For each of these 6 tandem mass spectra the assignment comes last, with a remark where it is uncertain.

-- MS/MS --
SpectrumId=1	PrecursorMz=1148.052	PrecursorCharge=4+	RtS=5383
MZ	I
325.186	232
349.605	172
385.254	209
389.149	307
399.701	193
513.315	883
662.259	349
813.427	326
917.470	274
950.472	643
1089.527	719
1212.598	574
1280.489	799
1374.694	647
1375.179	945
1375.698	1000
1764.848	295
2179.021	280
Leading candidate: C(+57.02)LDC(+57.02)INELM(+15.99)DILFANPNIFVGENILEESENLHNADQPLR at M+3
Estimated confidence: favoured
Alternatives: C(+57.02)LDC(+57.02)INELM(+15.99)DILFANPN(+0.98)IFVGENILEESENLHNADQPLR at M+2 [outside chance]
Observed mass: 4588.179 Da (M+3 peak)
Peak identities, assuming the first: 325.186 internal PNI, 385.254 y3+, 389.149 b3+, 513.315 y4+, 662.259 b5+, 813.427 y7+, 950.472 y8+, 1089.527 y19++, 1212.598 y21++, 1280.489 b10+, 1374.694 y24++, 1375.698 y12-H2O+, 1764.848 y15+

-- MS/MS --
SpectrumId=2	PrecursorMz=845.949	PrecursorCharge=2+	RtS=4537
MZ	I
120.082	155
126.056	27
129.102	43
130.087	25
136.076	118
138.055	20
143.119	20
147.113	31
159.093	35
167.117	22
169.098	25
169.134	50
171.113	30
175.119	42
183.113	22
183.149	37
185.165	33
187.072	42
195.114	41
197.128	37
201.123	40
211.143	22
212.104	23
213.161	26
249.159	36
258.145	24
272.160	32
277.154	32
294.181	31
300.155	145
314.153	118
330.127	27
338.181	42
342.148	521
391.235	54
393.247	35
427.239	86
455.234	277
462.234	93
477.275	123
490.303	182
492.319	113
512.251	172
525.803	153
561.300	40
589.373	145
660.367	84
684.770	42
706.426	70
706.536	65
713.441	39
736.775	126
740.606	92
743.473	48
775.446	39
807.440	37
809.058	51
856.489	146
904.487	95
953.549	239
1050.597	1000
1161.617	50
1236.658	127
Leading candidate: C(+39.99)VVLGEPPPVVVWEK
Estimated confidence: favoured
Observed mass: 1689.883 Da
Peak identities: 129.102 y1-H2O+, 130.087 y1-NH3+, 143.119 internal LG-CO, 147.113 y1+, 159.093 immonium W, 167.117 internal PP-CO, 169.134 internal PV-CO, 171.113 internal LG, 185.165 internal VL-CO, 187.072 internal GE, 195.114 internal PP, 197.128 internal PV, 213.161 internal VL, 258.145 y2-H2O+, 294.181 internal PPV, 300.155 internal LGE, 314.153 a3+, 342.148 b3+, 391.235 internal PPPV, 393.247 internal PPVV, 427.239 a4+, 455.234 b4+, 462.234 y3+, 477.275 y8++, 490.303 internal PPPVV, 492.319 internal PPVVV, 512.251 b5+, 525.803 y9++, 561.300 y4+, 589.373 internal PPPVVV, 660.367 y5+, 856.489 y7+, 953.549 y8+, 1050.597 y9+, 1161.617 y10-H2O+, 1236.658 y11+

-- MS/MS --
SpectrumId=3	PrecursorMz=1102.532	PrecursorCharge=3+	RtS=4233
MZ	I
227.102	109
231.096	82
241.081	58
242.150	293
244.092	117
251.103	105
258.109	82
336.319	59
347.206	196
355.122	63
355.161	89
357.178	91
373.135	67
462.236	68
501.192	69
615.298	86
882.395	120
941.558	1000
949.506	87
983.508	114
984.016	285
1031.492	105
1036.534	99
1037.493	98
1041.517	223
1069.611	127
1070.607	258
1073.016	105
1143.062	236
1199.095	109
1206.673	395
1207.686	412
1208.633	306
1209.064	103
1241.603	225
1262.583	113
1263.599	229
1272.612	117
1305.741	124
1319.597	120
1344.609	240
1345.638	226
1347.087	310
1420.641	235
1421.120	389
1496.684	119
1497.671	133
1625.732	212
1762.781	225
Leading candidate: IQDQEFQEGFDGGWC(+57.02)LSVHQPWASLLVR at M+3
Estimated confidence: favoured
Alternatives: IQDQEFQ(+0.98)EGFDGGWC(+57.02)LSVHQPWASLLVR at M+2 [outside chance]
Source protein: Activating signal cointegrator 1 (TRIP4, Q15650)
Observed mass: 3304.574 Da (M+3 peak)
Peak identities, assuming the first: 242.150 b2+, 355.122 internal DQE-H2O, 357.178 b3+, 373.135 internal DQE, 501.192 internal QDQE, 941.558 y8+, 983.508 y17++, 984.016 y17++ 13C, 1069.611 y9+, 1070.607 y9+ 13C, 1143.062 y20++, 1206.673 y10+, 1207.686 y10+ 13C, 1305.741 y11+

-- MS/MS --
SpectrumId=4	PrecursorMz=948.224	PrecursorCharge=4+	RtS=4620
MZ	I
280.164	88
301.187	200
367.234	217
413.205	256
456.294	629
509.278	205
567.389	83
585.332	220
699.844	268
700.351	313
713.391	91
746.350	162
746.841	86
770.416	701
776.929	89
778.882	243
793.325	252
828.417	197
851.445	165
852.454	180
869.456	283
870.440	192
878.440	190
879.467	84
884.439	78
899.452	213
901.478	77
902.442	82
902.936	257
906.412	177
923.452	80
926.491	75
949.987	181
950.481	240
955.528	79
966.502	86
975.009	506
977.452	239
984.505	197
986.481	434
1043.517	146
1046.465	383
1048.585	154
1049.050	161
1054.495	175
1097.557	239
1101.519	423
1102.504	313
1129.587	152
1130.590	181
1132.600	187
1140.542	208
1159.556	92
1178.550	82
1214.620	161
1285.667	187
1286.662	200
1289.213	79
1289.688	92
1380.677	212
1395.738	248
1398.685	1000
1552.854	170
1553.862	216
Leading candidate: RPSS(+79.97)VGELASLGQELQAITTATTPSLDSEGQEPALR
Estimated confidence: uncertain
Alternatives: RPS(+79.97)SVGELASLGQELQAITTATTPSLDSEGQEPALR [uncertain]
Source protein: WD repeat-containing protein 62 (WDR62, O43379)
Observed mass: 3788.867 Da
Peak identities, assuming the first: 413.205 internal PSLD, 456.294 y4+, 509.278 b5-H3PO4+, 585.332 y5+, 699.844 y13++, 700.351 y13++ 13C, 713.391 y6+, 746.350 b14++, 770.416 y7+, 793.325 b7+, 878.440 y17-NH3++, 879.467 b9-H3PO4+, 899.452 y8+, 902.442 b17++, 906.412 b8+, 949.987 b18-H2O++, 950.481 b18-NH3++, 966.502 b10-H3PO4+, 977.452 b9+, 986.481 y9+, 1046.465 b10-H2O+, 1101.519 y10+, 1159.556 b11-H2O+, 1214.620 y11+, 1380.677 y13-H2O+, 1398.685 y13+

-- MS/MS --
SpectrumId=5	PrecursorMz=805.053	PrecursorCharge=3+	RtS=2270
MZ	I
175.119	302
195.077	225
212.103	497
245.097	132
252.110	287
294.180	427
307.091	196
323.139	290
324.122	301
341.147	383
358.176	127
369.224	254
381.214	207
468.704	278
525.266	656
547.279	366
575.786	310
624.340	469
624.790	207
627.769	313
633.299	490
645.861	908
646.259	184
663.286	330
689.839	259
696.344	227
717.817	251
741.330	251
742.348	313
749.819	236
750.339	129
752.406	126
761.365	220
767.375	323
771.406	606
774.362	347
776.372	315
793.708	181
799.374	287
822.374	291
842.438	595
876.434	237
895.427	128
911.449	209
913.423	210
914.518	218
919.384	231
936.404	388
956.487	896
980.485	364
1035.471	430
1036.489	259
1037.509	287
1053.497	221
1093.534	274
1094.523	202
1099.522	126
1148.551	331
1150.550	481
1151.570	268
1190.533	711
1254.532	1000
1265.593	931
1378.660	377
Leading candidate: NPENHALC(+57.02)VLN(+0.98)GHNAFVSGSFK
Estimated confidence: secure
Mods: carbamidomethylation on C8 and deamidation on N11
Explained intensity: 57%
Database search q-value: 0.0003
Source protein: General transcription factor 3C polypeptide 3 (GTF3C3, Q9Y5Q9)
Observed mass: 2412.137 Da
Peak identities: 195.077 b2-NH3+, 212.103 b2+, 252.110 internal NH, 294.180 y2+, 323.139 b3-H2O+, 324.122 b3-NH3+, 341.147 b3+, 381.214 y3+, 468.704 b8++, 525.266 y5+, 547.279 y10++, 575.786 y11++, 624.340 y6+, 624.790 y12-NH3++, 633.299 y12++, 646.259 b6-NH3+, 663.286 b6+, 689.839 y13++, 771.406 y7+, 776.372 b7+, 799.374 parent-NH3+++, 842.438 y8+, 911.449 y17++, 919.384 b8-NH3+, 936.404 b8+, 956.487 y9+, 1035.471 b9+, 1093.534 y10+, 1148.551 b10+, 1150.550 y11+, 1265.593 y12+, 1378.660 y13+

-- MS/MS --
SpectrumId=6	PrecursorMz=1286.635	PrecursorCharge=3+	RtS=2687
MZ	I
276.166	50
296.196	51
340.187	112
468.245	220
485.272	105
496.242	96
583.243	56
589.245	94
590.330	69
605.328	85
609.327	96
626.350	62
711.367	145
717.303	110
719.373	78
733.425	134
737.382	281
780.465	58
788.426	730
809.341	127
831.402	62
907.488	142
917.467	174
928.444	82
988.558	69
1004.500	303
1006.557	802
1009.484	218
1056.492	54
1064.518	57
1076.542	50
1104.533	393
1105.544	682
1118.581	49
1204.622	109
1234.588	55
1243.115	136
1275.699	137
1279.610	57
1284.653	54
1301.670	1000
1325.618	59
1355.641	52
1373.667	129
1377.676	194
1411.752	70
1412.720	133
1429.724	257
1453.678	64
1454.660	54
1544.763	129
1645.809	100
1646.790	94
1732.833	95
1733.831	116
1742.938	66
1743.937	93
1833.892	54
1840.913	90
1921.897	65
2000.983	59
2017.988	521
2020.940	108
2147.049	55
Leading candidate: SSVKT(+79.97)PEPVVPTAPELQPSTSTDQPVTSEPTSQVTR
Estimated confidence: uncertain
Alternatives: SS(+79.97)VKTPEPVVPTAPELQPSTSTDQPVTSEPTSQVTR [outside chance]; S(+79.97)SVKTPEPVVPTAPELQPSTSTDQPVTSEPTSQVTR [outside chance]
Source protein: Mediator of DNA damage checkpoint protein 1 (MDC1, Q14676)
Observed mass: 3856.883 Da
Peak identities, assuming the first: 276.166 y2+, 296.196 internal PVV, 340.187 internal PEL, 468.245 internal PELQ, 485.272 b5-H3PO4+, 496.242 internal PTAPE, 583.243 b5+, 589.245 internal PSTSTD, 590.330 y5+, 609.327 internal PTAPEL, 711.367 b7-H3PO4+, 788.426 y7+, 809.341 b7+, 907.488 b9-H3PO4+, 917.467 y8+, 1004.500 y9+, 1006.557 b10-H3PO4+, 1009.484 y19++, 1064.518 y20-H2O++, 1076.542 a10+, 1104.533 b10+, 1105.544 y10+, 1204.622 y11+, 1234.588 y23-NH3++, 1243.115 y23++, 1275.699 b13-H3PO4+, 1284.653 y12-NH3+, 1301.670 y12+, 1355.641 b13-H2O+, 1373.667 b13+, 1377.676 y26++, 1412.720 y13-NH3+, 1429.724 y13+, 1453.678 b14-NH3+, 1544.763 y14+, 1645.809 y15+, 1732.833 y16+, 1733.831 b33-NH3++, 1742.938 b17-H3PO4+, 1743.937 b17-H3PO4+ 13C, 1833.892 y17+, 1840.913 b17+, 2017.988 y19+

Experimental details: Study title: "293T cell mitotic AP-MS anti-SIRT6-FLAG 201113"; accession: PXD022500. The origin of the sample is Homo sapiens. The sample: strain: HEK293T; material: cells; treatment: paclitaxel (mitotic arrest); time: mitosis; medium: DMEM with 10% fetal bovine serum; extract: anti-FLAG immunoprecipitation, in-gel digest. The digest was prepared with trypsin. Tandem mass spectra were obtained on Q Exactive HF by means of HCD fragmentation.